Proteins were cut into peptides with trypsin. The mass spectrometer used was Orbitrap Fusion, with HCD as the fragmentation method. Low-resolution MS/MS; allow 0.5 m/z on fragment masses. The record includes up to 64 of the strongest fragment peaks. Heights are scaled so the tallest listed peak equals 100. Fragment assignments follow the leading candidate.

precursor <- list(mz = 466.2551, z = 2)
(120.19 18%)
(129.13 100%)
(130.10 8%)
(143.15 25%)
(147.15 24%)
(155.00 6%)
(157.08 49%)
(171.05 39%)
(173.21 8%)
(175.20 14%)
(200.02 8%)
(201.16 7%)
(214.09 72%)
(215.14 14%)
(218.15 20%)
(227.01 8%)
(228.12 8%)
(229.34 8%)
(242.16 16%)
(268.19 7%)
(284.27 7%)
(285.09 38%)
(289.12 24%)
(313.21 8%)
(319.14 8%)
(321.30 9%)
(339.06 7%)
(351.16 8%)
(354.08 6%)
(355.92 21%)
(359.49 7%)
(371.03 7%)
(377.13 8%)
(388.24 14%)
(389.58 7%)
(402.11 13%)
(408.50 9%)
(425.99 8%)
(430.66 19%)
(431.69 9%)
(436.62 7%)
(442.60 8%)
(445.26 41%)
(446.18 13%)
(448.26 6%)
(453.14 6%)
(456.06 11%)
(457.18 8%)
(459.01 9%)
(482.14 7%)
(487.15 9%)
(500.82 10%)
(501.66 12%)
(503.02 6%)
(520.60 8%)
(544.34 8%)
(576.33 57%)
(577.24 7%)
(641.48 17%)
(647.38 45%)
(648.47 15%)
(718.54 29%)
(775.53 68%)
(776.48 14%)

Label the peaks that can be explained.
| m/z | ion |
|---|---|
| 129.13 | a1 |
| 147.15 | y1 |
| 157.08 | b1 |
| 214.09 | b2 |
| 218.15 | y2 |
| 285.09 | b3 |
| 289.12 | y3 |
| 388.24 | y4 |
| 445.26 | y5 |
| 446.18 | y5 M+1 |
| 487.15 | b5 |
| 544.34 | b6 |
| 576.33 | y6 |
| 577.24 | y6 M+1 |
| 647.38 | y7 |
| 648.47 | y7 M+1 |
| 775.53 | y9 |
| 776.48 | y9 M+1 |

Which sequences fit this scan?
(+43.01)-LGAAMGVAAK
Confidence in the match: 0.90